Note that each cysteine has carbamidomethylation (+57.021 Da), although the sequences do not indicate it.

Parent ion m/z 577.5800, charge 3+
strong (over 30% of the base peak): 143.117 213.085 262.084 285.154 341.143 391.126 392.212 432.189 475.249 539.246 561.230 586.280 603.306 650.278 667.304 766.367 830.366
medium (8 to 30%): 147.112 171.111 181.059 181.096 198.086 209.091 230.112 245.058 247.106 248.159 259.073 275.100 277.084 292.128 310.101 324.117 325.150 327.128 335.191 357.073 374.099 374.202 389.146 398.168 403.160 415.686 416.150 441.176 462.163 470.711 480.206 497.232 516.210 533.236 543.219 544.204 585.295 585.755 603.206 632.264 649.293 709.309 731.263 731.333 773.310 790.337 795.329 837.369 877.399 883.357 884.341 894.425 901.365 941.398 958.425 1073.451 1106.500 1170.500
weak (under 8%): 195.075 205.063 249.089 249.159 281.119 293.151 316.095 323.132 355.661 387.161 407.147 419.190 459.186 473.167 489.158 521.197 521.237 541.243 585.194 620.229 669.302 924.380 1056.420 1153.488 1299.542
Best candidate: AVNM(+15.99)EPDQYQM(+15.99)GSTK
Reliability: 0.99
Alternatives: -
Mods: oxidation on M4 and oxidation on M11
Molecular formula: C70H111N19O28S2
Calculated monoisotopic mass: 1729.7287 Da
Matched intensity: 74%
Cleavages seen: 13 of 14
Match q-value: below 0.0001
Precursor neutral mass: 1729.718 Da
Residues the ladder does not order: A1-V2
Fragment assignments: 147.112 y1 | 248.159 y2 | 335.191 y3 | 392.212 y4 | 539.246 y5 | 667.304 y6 | 830.366 y7 | 415.686 y7(2+) | 958.425 y8 | 1073.451 y9 | 1170.500 y10 | 585.755 y10(2+) | 1299.542 y11 | 650.278 y11(2+) | 171.111 b2 | 285.154 b3 | 432.189 b4 | 561.230 b5 | 773.310 b7 | 901.365 b8 | 374.202 y4-H2O | 475.249 y5-CH4SO | 521.237 y5-H2O | 603.306 y6-CH4SO | 649.293 y6-H2O | 325.150 y6-H2O(2+) | 766.367 y7-CH4SO | 894.425 y8-CH4SO | 941.398 y8-NH3 | 470.711 y8-H2O(2+) | 1056.420 y9-NH3 | 1106.500 y10-CH4SO | 497.232 b5-CH4SO | 543.219 b5-H2O | 544.204 b5-NH3 | 709.309 b7-CH4SO | 837.369 b8-CH4SO | 883.357 b8-H2O | 884.341 b8-NH3 | 143.117 a2 | 533.236 a5 | 205.063 internal M(+15.99)G | 213.085 internal PD | 249.089 internal M(+15.99)E-CO | 259.073 internal M(+15.99)E-H2O | 262.084 internal NM(+15.99) | 277.084 internal M(+15.99)E | 292.128 internal QY | 341.143 internal PDQ | 391.126 internal NM(+15.99)E | 489.158 internal M(+15.99)EPD | 632.264 internal PDQYQ

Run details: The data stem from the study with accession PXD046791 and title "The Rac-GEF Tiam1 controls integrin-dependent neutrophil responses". Derived from Mus musculus. The digestion used trypsin. Note that the data were acquired on Orbitrap Fusion Lumos with HCD fragmentation.